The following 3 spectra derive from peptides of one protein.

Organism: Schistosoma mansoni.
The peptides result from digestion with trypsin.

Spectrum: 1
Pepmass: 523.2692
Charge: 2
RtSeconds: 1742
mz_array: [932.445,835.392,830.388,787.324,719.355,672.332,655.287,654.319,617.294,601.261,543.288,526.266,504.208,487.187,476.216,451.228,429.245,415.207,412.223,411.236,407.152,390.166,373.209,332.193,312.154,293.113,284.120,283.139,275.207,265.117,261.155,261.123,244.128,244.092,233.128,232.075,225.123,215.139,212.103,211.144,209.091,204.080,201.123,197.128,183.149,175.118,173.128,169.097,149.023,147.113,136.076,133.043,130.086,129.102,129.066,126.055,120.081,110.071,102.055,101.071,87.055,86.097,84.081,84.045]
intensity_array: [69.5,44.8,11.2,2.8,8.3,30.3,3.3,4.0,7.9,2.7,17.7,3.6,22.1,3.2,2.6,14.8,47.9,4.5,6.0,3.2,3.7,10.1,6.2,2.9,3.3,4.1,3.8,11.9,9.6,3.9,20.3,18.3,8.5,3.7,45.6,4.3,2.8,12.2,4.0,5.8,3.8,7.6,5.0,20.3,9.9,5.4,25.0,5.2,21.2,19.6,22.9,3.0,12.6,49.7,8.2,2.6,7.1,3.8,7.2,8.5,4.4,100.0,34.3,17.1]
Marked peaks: y1 +K (147.11), y2 +N (261.16), y3 +A (332.19), y4 +P (429.25), y5 +N (543.29), y6 +E (672.33), y7 +Y (835.39), y8 +P (932.45), b2 +IP (211.14), b5 +YEN (617.29), y1-18 (129.10), y1-17 (130.09), y2-17 (244.13), y4-18 (411.24), y4-17 (412.22), y5-17 (526.27), y6-18 (654.32), a2 (183.15), int. PA (169.10), int. NP (212.10), int. PY-28 (233.13), int. EN (244.09), int. PY (261.12), int. YE-28 (265.12), int. NPA (283.14), int. YE (293.11), int. PYE (390.17), int. PYEN (504.21), int. PYENP (601.26), immonium E-18 (84.05), immonium K-17 (84.08), immonium L/I (86.10), immonium N (87.06), immonium E (102.06), immonium Y (136.08)
Proposed peptide: IPYENPANK (confident, 99%)

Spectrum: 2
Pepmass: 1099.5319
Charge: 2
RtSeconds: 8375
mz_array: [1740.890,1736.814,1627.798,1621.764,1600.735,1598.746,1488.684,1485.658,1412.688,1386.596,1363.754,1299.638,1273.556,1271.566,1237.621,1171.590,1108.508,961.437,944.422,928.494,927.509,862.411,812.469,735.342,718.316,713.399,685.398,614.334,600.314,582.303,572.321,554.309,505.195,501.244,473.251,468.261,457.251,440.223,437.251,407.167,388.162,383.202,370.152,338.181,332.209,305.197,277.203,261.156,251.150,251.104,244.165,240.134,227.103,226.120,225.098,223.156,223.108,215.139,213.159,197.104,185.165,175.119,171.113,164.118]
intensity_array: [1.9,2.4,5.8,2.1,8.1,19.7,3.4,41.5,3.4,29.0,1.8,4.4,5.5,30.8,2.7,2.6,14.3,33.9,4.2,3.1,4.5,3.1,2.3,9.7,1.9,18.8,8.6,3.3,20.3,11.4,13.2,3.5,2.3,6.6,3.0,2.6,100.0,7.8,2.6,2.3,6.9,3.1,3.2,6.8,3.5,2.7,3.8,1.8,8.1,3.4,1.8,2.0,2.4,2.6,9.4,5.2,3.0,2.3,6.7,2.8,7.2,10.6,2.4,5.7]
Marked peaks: y1 +R (175.12), y4 +GPQ (457.25), y6 +YD (735.34), y8 +PE (961.44), y9 +F (1108.51), y10 +Y (1271.57), y11 +D (1386.60), y12 +V (1485.66), y13 +L (1598.75), b2 +VL (213.16), b5 +YSH (600.31), b6 +L (713.40), b7 +V (812.47), b10 +DYF (1237.62), y3-17 (383.20), y4-17 (440.22), y6-17 (718.32), b5-18 (582.30), b14-18^2 (862.41), a2 (185.17), a5 (572.32), a6 (685.40), int. SH-28 (197.10), int. YS-28 (223.11), int. HL-28 (223.16), int. SH (225.10), int. PQ (226.12), int. PE (227.10), int. YS (251.10), int. HL (251.15), int. SHL (338.18), int. YSH-18 (370.15), int. YSH (388.16), int. SHLV (437.25), int. LYSH (501.24), int. PEYD (505.20)
Proposed peptide: VLYSHLVDYFPEYDGPQR (confident, 99%)

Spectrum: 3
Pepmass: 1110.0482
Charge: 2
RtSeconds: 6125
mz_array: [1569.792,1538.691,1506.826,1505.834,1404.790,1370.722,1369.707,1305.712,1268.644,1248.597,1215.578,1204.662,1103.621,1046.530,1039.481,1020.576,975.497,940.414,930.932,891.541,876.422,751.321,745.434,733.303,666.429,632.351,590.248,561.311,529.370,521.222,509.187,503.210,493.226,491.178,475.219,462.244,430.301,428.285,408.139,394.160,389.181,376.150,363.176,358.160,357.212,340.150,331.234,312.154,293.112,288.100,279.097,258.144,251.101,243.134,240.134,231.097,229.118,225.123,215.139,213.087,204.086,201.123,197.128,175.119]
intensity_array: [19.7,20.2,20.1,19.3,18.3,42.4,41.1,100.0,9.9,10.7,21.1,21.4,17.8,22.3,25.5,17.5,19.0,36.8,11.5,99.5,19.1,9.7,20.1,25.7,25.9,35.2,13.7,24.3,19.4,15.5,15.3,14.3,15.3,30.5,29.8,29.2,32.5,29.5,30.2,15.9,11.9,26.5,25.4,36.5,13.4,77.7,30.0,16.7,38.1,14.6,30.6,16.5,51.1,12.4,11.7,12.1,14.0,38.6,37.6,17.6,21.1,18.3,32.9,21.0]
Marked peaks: y3 +AIK (331.23), y4 +V (430.30), y5 +V (529.37), y6 +H (666.43), y8 +PQ (891.54), y9 +E (1020.58), y12 +TTM(ox) (1369.71), b2 +EI (243.13), b3 +D (358.16), b4 +Y (521.22), b6 +ET (751.32), y10-64 (1103.62), y11-64 (1204.66), y12-64 (1305.71), y13-64 (1404.79), y14-64 (1505.83), b2-18 (225.12), b3-18 (340.15), b4-18 (503.21), b6-18 (733.30), a2 (215.14), a4 (493.23), int. PQH (363.18), int. YET-18 (376.15), int. YET (394.16), int. DYE (408.14), int. PQHV (462.24), int. DYET (509.19), int. PQHVV (561.31), int. PQHVVA (632.35), y14-64 isotope (1506.83)
Proposed peptide: EIDYETVTTM(ox)EPQHVVAIK (confident, 99%)

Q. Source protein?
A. Guanine nucleotide-binding protein subunit alpha (G4V734).

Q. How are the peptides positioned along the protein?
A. IPYENPANK (93-101), EIDYETVTTMEPQHVVAIK (109-127), VLYSHLVDYFPEYDGPQR (277-294).

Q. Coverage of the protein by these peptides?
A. Residue count: 46 covered of 353 total (13%).